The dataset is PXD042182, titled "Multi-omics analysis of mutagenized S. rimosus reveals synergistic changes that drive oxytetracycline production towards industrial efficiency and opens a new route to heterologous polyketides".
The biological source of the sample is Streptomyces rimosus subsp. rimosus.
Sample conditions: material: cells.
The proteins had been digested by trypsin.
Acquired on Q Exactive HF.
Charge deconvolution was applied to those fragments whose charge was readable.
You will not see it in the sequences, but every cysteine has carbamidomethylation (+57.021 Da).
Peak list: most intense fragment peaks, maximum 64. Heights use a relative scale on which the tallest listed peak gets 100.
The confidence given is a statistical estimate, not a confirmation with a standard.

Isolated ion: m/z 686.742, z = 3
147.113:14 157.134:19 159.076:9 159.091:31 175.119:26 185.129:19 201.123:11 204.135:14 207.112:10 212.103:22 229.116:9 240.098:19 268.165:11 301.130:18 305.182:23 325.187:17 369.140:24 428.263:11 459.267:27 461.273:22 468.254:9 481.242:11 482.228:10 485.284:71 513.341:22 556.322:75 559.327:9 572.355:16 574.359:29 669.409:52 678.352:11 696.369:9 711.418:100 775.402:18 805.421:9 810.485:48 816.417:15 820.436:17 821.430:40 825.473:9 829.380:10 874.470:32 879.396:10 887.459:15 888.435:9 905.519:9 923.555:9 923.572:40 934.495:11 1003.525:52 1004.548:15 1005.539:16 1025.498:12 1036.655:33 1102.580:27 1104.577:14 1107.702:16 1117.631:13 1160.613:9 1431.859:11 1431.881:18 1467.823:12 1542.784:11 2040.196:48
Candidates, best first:
- QQELKPNLALLVHLGVTGK: 0.99
Modifications: none
Intensity explained: 37%
Order not shown by the fragments: Q1-K5, P6-A9, G15-V16
Peaks accounted for: 147.113 is y1 +K, 204.135 is y2 +G, 305.182 is y3 +T, 461.273 is y5 +GV, 574.359 is y6 +L, 711.418 is y7 +H, 810.485 is y8 +V, 923.572 is y9 +L, 1036.655 is y10 +L, 1431.859 is y14, 240.098 is b2-17, 369.140 is b3-17, 481.242 is b4-18, 482.228 is b4-17, 820.436 is b7-18, 934.495 is b8-17, 1004.548 is b9-18, 1005.539 is b9-17, 1117.631 is b10-18, 559.327 is b10-18(2+), 1467.823 is b13-17, 325.187 is int PNL